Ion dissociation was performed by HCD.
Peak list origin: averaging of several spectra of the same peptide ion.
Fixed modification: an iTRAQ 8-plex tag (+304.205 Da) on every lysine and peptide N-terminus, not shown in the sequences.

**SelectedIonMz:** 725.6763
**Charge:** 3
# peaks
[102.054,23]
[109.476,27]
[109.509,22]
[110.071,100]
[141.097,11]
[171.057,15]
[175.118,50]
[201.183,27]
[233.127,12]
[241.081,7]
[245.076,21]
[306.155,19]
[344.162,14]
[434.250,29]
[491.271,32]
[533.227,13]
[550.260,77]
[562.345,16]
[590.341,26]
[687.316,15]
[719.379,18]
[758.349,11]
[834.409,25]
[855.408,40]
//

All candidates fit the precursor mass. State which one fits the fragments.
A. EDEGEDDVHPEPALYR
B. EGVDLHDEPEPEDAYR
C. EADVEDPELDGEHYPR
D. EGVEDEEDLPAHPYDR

D, sequence EGVEDEEDLPAHPYDR.

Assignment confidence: very high
Ions assigned: immonium E = 102.054, immonium H = 110.071, y1 = 175.118, internal ED = 245.076, internal PAH = 306.155, y5^2+ = 344.162, b1 = 434.250, b2 = 491.271, y4-NH3 = 533.227, y4 = 550.260, a3 = 562.345, b3 = 590.341, y5 = 687.316, b4 = 719.379, y6 = 758.349, b5 = 834.409, y7 = 855.408